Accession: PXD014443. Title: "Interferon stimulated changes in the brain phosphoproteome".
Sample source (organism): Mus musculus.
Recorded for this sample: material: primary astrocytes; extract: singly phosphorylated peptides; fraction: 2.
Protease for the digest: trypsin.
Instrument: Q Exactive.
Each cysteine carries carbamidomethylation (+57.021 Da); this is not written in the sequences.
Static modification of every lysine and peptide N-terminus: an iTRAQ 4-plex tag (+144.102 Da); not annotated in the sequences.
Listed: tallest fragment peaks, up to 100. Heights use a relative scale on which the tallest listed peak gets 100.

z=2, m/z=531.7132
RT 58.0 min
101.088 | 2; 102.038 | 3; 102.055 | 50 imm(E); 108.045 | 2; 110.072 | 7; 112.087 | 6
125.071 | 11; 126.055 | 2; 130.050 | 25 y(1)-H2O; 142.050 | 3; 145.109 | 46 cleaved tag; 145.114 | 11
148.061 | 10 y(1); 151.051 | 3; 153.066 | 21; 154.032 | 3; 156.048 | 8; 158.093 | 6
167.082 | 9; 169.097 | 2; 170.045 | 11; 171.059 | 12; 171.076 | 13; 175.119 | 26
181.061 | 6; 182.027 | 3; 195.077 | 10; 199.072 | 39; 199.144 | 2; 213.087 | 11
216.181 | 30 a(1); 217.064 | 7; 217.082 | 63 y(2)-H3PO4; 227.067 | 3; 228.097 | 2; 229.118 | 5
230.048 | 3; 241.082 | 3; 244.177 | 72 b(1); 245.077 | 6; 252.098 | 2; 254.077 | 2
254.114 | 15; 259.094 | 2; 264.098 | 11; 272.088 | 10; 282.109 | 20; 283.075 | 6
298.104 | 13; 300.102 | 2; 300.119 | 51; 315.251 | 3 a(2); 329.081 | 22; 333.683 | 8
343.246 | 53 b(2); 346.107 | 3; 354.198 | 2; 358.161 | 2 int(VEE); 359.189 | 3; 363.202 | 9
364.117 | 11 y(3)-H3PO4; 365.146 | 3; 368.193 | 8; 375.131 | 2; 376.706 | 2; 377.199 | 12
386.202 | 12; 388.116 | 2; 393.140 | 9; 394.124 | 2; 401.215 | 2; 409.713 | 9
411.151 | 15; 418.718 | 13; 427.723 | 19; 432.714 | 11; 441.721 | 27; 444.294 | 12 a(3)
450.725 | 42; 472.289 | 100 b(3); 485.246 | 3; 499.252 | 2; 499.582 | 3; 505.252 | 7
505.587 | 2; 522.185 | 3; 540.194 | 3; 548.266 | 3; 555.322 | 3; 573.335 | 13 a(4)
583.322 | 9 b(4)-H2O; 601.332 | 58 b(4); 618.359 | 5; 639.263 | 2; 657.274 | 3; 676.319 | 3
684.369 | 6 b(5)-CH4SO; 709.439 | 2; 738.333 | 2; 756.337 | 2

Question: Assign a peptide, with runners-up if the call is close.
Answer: {"VVEEM(ox)S(ph)E": "99%"}